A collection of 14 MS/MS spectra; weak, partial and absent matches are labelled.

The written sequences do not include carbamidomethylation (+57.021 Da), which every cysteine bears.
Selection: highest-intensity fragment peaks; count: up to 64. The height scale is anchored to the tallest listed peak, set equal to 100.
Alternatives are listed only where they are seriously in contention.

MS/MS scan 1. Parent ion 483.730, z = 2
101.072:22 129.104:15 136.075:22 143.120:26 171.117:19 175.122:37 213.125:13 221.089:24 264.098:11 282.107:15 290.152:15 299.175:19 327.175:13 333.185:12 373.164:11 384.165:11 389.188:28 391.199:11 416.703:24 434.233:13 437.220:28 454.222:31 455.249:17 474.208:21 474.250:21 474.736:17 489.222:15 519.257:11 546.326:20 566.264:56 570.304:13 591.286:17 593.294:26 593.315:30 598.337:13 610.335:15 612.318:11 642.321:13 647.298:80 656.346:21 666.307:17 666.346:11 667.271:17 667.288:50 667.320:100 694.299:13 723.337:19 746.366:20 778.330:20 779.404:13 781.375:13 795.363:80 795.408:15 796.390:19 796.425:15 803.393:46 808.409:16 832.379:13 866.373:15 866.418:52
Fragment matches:
  175.122 y(1)
  489.222 y(4)
  647.298 y(6)
  746.366 y(7)
  803.393 y(8)
  221.089 b(2)
  136.075 immonium Y
Assignment: YGVGTCGPR
Estimated probability: 75%
Measured neutral mass: 965.445 Da

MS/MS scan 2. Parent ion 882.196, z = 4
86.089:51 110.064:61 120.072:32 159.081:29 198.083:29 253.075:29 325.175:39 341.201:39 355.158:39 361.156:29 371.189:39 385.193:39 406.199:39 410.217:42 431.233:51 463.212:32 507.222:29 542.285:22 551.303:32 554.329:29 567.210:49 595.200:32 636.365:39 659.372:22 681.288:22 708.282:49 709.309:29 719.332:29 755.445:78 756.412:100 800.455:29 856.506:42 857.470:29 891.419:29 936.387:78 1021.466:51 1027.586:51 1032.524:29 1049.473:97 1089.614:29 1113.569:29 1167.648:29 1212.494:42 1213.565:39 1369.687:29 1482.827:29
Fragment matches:
  431.233 y(4)
  1482.827 y(14)
  595.200 b(5)
  708.282 b(6)
  936.387 b(8)
  1049.473 b(9)
  1212.494 b(10)
  1021.466 a(9)
Assignment: (-17.03)-QADCHINNLYNTVFWALIQQSGLTPVQAQGR
Estimated probability: 40%
Measured neutral mass: 3524.755 Da

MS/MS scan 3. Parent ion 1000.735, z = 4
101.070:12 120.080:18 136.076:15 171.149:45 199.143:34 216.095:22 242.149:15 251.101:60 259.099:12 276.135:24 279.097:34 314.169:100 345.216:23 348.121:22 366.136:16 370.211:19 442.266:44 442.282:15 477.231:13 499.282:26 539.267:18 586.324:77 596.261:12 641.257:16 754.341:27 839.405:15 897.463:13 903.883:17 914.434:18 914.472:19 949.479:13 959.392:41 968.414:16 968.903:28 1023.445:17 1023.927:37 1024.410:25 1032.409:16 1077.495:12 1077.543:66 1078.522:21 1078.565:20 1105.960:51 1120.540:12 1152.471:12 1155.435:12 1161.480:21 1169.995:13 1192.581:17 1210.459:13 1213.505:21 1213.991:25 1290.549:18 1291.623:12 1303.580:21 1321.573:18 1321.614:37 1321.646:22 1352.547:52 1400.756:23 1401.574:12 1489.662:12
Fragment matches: no assignments
Assignment: unidentified
Measured neutral mass: 3998.911 Da

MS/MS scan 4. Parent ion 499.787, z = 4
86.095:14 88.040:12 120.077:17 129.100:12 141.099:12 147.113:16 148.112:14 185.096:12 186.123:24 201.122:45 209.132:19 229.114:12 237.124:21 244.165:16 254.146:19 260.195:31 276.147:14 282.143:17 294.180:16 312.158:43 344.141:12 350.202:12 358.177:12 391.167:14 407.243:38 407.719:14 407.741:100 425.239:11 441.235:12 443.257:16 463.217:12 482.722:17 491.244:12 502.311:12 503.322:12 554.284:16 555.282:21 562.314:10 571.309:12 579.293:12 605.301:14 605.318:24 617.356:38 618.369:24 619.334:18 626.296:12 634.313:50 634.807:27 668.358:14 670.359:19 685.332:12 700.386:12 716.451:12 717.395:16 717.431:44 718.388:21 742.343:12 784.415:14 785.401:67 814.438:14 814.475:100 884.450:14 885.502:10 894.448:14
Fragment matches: no assignments
Assignment: no confident match
Measured neutral mass: 1995.119 Da

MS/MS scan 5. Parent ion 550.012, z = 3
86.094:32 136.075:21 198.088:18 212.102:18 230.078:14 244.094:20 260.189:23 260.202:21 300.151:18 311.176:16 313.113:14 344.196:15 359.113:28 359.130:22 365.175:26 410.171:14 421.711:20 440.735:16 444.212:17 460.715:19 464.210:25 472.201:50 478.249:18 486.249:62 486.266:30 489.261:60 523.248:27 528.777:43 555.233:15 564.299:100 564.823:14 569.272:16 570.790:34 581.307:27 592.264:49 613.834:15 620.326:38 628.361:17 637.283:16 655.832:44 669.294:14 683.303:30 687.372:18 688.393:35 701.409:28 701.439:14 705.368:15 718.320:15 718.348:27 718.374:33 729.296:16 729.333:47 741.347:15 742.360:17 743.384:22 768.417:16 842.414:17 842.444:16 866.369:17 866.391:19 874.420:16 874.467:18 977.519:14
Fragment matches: no assignments
Assignment: unassigned
Measured neutral mass: 1647.014 Da

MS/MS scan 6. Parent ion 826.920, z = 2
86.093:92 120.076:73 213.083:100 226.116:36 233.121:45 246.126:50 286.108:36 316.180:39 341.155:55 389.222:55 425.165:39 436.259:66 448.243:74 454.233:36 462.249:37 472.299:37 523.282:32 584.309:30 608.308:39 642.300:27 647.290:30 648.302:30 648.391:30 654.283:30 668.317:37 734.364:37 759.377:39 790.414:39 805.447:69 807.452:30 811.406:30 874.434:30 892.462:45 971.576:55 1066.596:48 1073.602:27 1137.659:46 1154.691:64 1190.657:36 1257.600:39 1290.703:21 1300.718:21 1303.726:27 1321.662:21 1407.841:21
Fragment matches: no assignments
Assignment: no confident match
Measured neutral mass: 1651.825 Da

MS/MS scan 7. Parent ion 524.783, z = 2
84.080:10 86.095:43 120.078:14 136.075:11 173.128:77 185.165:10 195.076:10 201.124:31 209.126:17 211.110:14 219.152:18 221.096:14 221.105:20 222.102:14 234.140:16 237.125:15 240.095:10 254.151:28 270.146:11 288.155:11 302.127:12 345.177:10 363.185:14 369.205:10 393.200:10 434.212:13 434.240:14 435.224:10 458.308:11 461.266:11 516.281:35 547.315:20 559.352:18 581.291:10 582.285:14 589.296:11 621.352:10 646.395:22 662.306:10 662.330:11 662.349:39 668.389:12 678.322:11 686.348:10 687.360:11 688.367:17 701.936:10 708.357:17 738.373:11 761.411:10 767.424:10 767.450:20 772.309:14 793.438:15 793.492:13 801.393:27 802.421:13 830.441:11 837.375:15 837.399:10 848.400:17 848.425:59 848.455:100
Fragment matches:
  363.185 y(3)
  547.315 y(5)
  662.330 y(6)
  761.411 y(7)
  848.425 y(8)
  201.124 b(2)
  288.155 b(3)
  345.177 y(3)-H2O
  830.441 y(8)-H2O
  270.146 b(3)-H2O
  173.128 a(2)
  84.080 immonium K-NH3
  86.095 immonium L/I
Assignment: SISVDLAESK
Estimated probability: 80%
Measured neutral mass: 1047.551 Da

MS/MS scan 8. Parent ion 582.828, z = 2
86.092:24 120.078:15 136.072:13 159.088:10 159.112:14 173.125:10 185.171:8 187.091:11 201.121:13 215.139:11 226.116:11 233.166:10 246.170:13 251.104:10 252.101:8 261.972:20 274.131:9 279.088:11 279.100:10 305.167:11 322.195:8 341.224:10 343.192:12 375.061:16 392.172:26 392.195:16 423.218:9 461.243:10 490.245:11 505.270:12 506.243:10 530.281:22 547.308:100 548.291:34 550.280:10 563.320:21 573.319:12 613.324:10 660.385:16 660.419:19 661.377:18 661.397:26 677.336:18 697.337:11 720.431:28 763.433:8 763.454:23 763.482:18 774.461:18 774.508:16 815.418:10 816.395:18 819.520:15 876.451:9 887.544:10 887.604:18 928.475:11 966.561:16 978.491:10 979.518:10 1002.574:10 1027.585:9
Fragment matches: no assignments
Assignment: unassigned
Measured neutral mass: 1163.641 Da

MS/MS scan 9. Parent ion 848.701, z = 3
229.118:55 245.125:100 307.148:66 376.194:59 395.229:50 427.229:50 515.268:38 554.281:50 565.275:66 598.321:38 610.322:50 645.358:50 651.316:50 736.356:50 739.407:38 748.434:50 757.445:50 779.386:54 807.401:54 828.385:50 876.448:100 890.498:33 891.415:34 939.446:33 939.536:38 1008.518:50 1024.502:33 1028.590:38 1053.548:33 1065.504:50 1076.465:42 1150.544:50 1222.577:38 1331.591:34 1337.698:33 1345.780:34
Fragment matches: no assignments
Assignment: unidentified
Measured neutral mass: 2543.081 Da

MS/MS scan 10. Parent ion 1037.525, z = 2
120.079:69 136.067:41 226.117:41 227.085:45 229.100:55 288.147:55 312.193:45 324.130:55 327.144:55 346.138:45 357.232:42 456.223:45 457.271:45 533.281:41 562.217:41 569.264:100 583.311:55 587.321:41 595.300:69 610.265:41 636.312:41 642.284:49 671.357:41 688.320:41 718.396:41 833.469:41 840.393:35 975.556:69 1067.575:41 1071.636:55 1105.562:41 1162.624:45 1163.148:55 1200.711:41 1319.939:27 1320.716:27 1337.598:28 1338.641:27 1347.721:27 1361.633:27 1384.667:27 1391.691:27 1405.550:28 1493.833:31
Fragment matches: no assignments
Assignment: unidentified
Measured neutral mass: 2073.035 Da

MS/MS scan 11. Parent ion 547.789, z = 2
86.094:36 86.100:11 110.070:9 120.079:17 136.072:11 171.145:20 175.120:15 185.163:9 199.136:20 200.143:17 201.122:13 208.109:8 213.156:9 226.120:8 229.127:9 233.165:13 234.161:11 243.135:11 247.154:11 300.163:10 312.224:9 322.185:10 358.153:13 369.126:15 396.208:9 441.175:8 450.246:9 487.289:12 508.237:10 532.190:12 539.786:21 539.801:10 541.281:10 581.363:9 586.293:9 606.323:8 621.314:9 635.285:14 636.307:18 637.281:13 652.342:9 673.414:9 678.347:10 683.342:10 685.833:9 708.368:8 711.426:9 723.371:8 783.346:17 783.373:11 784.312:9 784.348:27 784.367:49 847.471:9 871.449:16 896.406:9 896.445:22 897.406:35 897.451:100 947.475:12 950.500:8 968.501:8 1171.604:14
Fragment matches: no assignments
Assignment: no peptide assigned
Measured neutral mass: 1093.563 Da

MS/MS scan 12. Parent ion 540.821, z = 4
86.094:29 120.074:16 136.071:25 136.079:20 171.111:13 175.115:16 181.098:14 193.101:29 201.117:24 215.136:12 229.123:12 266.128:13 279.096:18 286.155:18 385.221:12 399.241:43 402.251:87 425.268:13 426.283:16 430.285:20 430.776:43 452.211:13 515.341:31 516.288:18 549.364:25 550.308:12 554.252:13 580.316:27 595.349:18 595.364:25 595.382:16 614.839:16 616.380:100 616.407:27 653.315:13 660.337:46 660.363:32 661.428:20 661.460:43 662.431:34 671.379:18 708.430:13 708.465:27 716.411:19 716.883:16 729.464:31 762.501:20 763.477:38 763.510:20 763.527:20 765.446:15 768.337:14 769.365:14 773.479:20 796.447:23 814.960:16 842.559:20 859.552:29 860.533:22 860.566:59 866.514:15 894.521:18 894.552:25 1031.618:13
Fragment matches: no assignments
Assignment: unassigned
Measured neutral mass: 2159.255 Da

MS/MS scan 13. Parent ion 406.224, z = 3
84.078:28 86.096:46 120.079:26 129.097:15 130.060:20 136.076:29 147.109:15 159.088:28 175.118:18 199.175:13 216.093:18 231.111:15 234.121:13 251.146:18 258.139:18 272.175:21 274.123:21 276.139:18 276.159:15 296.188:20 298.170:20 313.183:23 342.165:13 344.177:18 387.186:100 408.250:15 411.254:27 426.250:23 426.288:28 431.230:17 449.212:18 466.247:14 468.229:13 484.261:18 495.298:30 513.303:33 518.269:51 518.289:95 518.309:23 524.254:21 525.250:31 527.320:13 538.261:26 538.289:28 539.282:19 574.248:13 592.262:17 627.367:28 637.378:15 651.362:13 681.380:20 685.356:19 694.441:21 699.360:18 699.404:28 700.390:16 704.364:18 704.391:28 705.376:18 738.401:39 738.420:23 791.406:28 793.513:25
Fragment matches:
  276.159 y(2)
  518.289 y(4)
  704.364 y(5)
  791.406 y(6)
  313.183 b(3)
  513.303 b(5)
  387.186 y(3)-H2O
  344.177 y(5)-NH3++
  495.298 b(5)-H2O
  681.380 b(6)-H2O
  484.261 int. PLSW
  86.096 immonium L/I
Assignment: KSPLSWIEEK
Estimated probability: 35%
Measured neutral mass: 1215.650 Da

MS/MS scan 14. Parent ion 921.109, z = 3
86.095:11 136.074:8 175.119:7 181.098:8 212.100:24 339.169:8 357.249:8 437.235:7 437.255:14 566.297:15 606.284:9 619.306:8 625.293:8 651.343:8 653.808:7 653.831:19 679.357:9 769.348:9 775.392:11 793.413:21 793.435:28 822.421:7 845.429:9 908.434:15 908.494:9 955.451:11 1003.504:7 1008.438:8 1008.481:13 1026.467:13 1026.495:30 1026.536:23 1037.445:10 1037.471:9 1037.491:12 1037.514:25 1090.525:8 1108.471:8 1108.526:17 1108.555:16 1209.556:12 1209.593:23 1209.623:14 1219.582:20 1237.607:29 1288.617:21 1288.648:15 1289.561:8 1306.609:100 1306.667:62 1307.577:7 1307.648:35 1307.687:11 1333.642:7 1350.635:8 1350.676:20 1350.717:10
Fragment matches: no assignments
Assignment: unassigned
Measured neutral mass: 2760.305 Da

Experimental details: The sample material stems from Homo sapiens. Deep proteome profiling of a human induced pluripotent stem cell line by single-shot LC-MS/MS on a two-meter monolithic silica C18 capillary column without prefractionation. there are no experimental groups. Peptides were generated by digestion with trypsin. Instrument: TripleTOF 5600.